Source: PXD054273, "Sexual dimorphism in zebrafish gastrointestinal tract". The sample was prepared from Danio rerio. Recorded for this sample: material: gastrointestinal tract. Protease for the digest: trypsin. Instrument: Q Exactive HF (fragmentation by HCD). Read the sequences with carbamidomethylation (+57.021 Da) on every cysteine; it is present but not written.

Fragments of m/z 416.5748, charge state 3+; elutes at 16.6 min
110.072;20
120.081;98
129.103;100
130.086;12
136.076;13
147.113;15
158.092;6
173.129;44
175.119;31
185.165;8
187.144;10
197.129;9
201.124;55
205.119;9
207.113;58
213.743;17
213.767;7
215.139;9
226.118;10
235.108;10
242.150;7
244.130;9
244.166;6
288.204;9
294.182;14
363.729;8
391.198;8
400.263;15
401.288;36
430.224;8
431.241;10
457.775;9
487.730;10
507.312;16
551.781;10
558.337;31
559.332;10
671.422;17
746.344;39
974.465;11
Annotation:
m/z 147.11: y1
m/z 244.17: y2
m/z 400.26: y3
m/z 558.34: y5
m/z 671.42: y6
m/z 457.78: y8²⁺
m/z 507.31: y9²⁺
m/z 235.11: b2
m/z 129.10: y1-H2O
m/z 130.09: y1-NH3
m/z 207.11: a2
m/z 120.08: imm. F
Sequences that fit: {"SFVDKISARPK": "99%"}
Calculated monoisotopic mass: 1246.7034 Da | Precursor mass error: -0.6 ppm | Intensity explained: 47% | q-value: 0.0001